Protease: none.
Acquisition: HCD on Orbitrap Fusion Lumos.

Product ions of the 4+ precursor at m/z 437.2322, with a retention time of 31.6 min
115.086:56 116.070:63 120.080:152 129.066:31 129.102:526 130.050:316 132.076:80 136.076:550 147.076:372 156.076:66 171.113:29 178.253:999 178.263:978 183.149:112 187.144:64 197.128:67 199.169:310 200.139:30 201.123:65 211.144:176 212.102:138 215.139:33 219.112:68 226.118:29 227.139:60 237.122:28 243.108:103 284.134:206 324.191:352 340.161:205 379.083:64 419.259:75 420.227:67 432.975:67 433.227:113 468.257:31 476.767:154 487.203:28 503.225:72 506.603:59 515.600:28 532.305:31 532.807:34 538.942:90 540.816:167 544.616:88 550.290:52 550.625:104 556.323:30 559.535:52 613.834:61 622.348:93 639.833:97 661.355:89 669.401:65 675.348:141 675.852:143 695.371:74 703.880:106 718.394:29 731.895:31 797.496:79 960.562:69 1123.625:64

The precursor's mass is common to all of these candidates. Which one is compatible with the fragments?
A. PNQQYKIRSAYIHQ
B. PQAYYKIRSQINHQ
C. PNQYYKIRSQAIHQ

Answer: C

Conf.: near certain
Peaks accounted for: {"129.066": "y1-H2O", "130.050": "y1-NH3", "136.076": "imm(Y)", "147.076": "y1", "212.102": "b2", "226.118": "y4-NH3^2", "284.134": "y2", "340.161": "b3", "420.227": "y7^2", "432.975": "parent-NH3^4", "433.227": "parent-NH3^4 iso1", "468.257": "y4", "476.767": "y8^2", "503.225": "b4", "532.305": "y9-NH3^2", "532.807": "y9-NH3^2 iso1", "540.816": "y9^2", "550.290": "y13^3", "613.834": "y10-NH3^2", "622.348": "y10^2", "639.833": "b10^2", "675.348": "b11^2", "675.852": "b11^2 iso1", "695.371": "y11-NH3^2", "703.880": "y11^2", "731.895": "b12^2"}